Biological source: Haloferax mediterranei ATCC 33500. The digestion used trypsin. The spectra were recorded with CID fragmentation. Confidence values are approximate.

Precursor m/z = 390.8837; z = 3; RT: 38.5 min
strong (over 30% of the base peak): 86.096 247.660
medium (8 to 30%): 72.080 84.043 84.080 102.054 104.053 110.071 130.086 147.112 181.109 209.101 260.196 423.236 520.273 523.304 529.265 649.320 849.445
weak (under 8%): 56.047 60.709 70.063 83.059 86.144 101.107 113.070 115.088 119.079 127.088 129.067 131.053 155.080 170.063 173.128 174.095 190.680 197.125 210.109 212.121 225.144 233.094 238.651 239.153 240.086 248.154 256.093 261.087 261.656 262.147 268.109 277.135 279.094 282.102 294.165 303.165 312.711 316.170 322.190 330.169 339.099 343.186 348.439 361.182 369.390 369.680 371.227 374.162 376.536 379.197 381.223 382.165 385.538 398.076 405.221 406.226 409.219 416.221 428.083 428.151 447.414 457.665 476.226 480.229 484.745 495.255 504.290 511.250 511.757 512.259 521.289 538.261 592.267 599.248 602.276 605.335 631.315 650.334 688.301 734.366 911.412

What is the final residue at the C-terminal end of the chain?
Residue: lysine (K).

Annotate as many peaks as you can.
72.080 (immonium V), 84.043 (immonium E-H2O), 84.080 (immonium K-NH3), 86.096 (immonium L/I), 101.107 (immonium K), 102.054 (immonium E), 104.053 (immonium M), 110.071 (immonium H), 130.086 (y1-NH3), 147.112 (y1), 181.109 (internal AH-CO), 209.101 (internal AH), 212.121 (b4^2), 233.094 (internal EM-CO), 260.196 (y2), 261.087 (internal EM), 261.656 (b5^2), 322.190 (b3), 371.227 (y3-H2O), 405.221 (b4-H2O), 409.219 (internal AHTV), 416.221 (y7-H2O^2), 423.236 (b4), 484.745 (y8-H2O^2), 504.290 (b5-H2O), 520.273 (y4), 529.265 (y9^2), 631.315 (y5-H2O), 649.320 (y5), 849.445 (y7), 911.412 (b8)

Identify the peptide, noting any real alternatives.
LAHTVEMEIK, probability 90%

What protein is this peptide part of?
RNB domain-containing ribonuclease (vacB, I3R1H9), residues 161 to 170.